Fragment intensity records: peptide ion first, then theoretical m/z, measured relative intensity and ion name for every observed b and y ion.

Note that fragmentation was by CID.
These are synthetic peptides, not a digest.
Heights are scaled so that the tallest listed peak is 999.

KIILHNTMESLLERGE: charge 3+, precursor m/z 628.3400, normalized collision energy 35
178.139 1 b3 2+
181.095 1 y3 2+
205.082 13 y2
242.186 11 b2
302.158 21 y5 2+
303.210 15 b5 2+
355.270 26 b3
358.701 15 y6 2+
360.232 34 b6 2+
361.183 132 y3
402.217 78 y7 2+
410.756 62 b7 2+
466.738 23 y8 2+
468.354 69 b4
476.276 240 b8 2+
490.226 541 y4
532.258 127 y9 2+
540.797 254 b9 2+
582.782 12 y10 2+
584.313 341 b10 2+
603.310 999 y5
605.413 142 b5
640.855 649 b11 2+
697.397 531 b12 2+
708.333 149 y12 2+
716.394 219 y6
719.456 32 b6
761.919 132 b13 2+
764.875 123 y13 2+
803.426 456 y7
820.504 44 b7
821.417 280 y14 2+
839.969 87 b14 2+
868.480 192 b15 2+
877.959 490 y15 2+
932.468 296 y8
951.544 40 b8
1063.509 92 y9
1080.587 39 b9
1164.557 26 y10
1167.619 17 b10
1278.599 19 y11
1280.703 14 b11
1393.787 1 b12
1415.658 2 y12
1528.742 1 y13

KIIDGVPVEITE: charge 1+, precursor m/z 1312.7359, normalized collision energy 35
470.297 84 b4
491.235 25 y4
527.319 9 b5
590.303 8 y5
626.387 760 b6
687.356 821 y6
723.440 34 b7
786.424 37 y7
822.508 201 b8
843.446 281 y8
951.551 460 b9
958.473 25 y9
1064.635 999 b10
1071.557 48 y10
1165.683 476 b11
1184.641 19 y11

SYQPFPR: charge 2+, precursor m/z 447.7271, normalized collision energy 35
175.119 8 y1
251.103 146 b2
258.650 1 y4 2+
272.172 51 y2
322.679 307 y5 2+
379.161 332 b3
404.211 5 y6 2+
419.240 16 y3
476.214 4 b4
516.293 999 y4
623.282 20 b5
644.352 257 y5
720.335 4 b6
807.415 1 y6

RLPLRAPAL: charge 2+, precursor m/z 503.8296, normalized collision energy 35
203.139 40 y2
270.192 142 b2
300.192 252 y3
318.719 757 b5 2+
320.711 2 y6 2+
354.237 264 b6 2+
367.245 31 b3
369.237 139 y7 2+
371.229 129 y4
402.764 32 b7 2+
425.779 25 y8 2+
438.282 549 b8 2+
480.329 218 b4
527.330 30 y5
636.430 85 b5
640.414 29 y6
707.468 13 b6
737.467 999 y7
804.520 1 b7
850.551 533 y8
875.557 3 b8

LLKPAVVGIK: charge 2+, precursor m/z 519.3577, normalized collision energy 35
147.113 4 y1
227.175 38 b2
258.181 3 y5 2+
260.197 9 y2
262.184 8 b5 2+
317.218 13 y3
342.226 11 y7 2+
355.270 28 b3
361.252 3 b7 2+
389.763 12 b8 2+
406.274 517 y8 2+
416.287 16 y4
446.305 12 b9 2+
452.323 7 b4
462.816 53 y9 2+
515.355 1 y5
586.392 10 y6
622.429 13 b6
683.445 999 y7
721.497 15 b7
778.519 33 b8
811.540 202 y8
891.603 35 b9
924.624 11 y9

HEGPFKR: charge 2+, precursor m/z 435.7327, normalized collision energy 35
175.119 319 y1
211.095 35 b4 2+
267.109 419 b2
274.171 22 y4 2+
302.682 35 y5 2+
303.214 28 y2
324.130 57 b3
367.203 64 y6 2+
421.183 168 b4
450.282 15 y3
547.335 104 y4
568.251 37 b5
604.357 999 y5
696.346 220 b6
733.399 334 y6

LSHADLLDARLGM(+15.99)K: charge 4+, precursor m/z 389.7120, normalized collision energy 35
147.113 9 y1
169.595 1 b3 2+
176.088 2 y3 2+
201.123 10 b2
205.113 4 b4 2+
207.456 3 y5 3+
231.135 2 y6 3+
262.627 44 b5 2+
269.478 10 y7 3+
294.148 3 y2
307.173 67 y8 3+
310.681 13 y5 2+
319.169 28 b6 2+
338.182 22 b3
344.867 24 y9 3+
346.200 999 y6 2+
351.170 6 y3
364.865 6 b10 3+
375.711 66 b7 2+
383.210 12 y10 3+
402.559 2 b11 3+
403.713 420 y7 2+
406.889 7 y11 3+
409.219 7 b4
421.567 5 b12 3+
433.224 262 b8 2+
452.575 39 y12 3+
460.255 269 y8 2+
464.254 15 y4
468.743 5 b9 2+
481.586 898 y13 3+
516.797 85 y9 2+
524.246 69 b5
546.793 4 b10 2+
574.311 23 y10 2+
603.336 2 b11 2+
609.829 43 y11 2+
620.355 7 y5
631.846 3 b12 2+
637.330 186 b6
678.359 7 y12 2+
691.392 1 y6
705.364 1 b13 2+
750.414 12 b7
806.419 1 y7
865.441 1 b8

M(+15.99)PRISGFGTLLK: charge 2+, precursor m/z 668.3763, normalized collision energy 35
245.095 11 b2
260.197 238 y2
329.671 5 b6 2+
368.224 10 y7 2+
373.281 111 y3
401.197 37 b3
403.205 23 b7 2+
411.740 5 y8 2+
431.716 59 b8 2+
468.282 67 y9 2+
474.329 42 y4
482.239 233 b9 2+
514.281 52 b4
531.350 154 y5
538.781 174 b10 2+
546.332 127 y10 2+
595.324 134 b11 2+
601.313 79 b5
678.419 17 y6
735.440 71 y7
805.403 174 b7
822.472 74 y8
862.424 114 b8
935.556 99 y9
963.472 515 b9
1076.556 999 b10
1091.657 8 y10
1188.710 40 y11
1189.640 777 b11

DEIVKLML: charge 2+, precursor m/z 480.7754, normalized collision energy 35
245.077 665 b2
263.142 65 y2
293.166 4 b5 2+
302.199 7 y5 2+
358.161 483 b3
376.226 54 y3
415.228 186 b7 2+
423.262 31 y7 2+
457.229 277 b4
504.321 385 y4
585.324 54 b5
603.390 999 y5
698.408 118 b6
716.474 965 y6
829.449 551 b7
845.516 1 y7

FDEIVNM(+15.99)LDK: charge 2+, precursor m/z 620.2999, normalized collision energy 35
262.140 81 y2
263.103 249 b2
368.189 11 y6 2+
375.224 75 y3
392.145 320 b3
489.252 59 y8 2+
505.229 342 b4
522.259 70 y4
546.766 13 y9 2+
604.298 309 b5
636.302 772 y5
718.341 33 b6
735.371 999 y6
848.455 359 y7
865.376 41 b7
977.497 334 y8
978.460 149 b8
1092.524 49 y9
1093.487 154 b9

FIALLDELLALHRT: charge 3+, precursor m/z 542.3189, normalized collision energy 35
207.116 6 y3 2+
261.160 119 b2
276.167 6 y2
299.177 2 y5 2+
332.197 37 b3
355.719 4 y6 2+
412.261 5 y7 2+
413.226 17 y3
445.281 23 b4
476.782 11 y8 2+
526.310 22 y4
534.296 45 y9 2+
558.365 7 b5
590.838 146 y10 2+
597.347 13 y5
647.380 98 y11 2+
673.392 4 b6
675.395 8 b12 2+
682.898 999 y12 2+
710.431 7 y6
739.440 64 y13 2+
753.446 8 b13 2+
802.435 3 b7
823.515 5 y7
915.519 4 b8
952.557 5 y8
1028.603 2 b9
1067.584 1 y9
1099.640 2 b10
1180.668 1 y10
1293.753 1 y11

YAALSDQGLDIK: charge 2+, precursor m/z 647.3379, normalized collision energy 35
235.108 242 b2
260.197 101 y2
306.145 314 b3
337.198 1 y6 2+
375.224 176 y3
419.229 128 b4
438.227 11 y8 2+
488.308 62 y4
494.769 21 y9 2+
506.261 45 b5
530.288 130 y10 2+
545.329 131 y5
565.806 32 y11 2+
621.288 78 b6
673.388 84 y6
749.346 47 b7
788.415 277 y7
806.368 28 b8
875.447 999 y8
919.452 104 b9
988.531 321 y9
1034.479 145 b10
1059.568 406 y10
1130.605 49 y11
1147.563 78 b11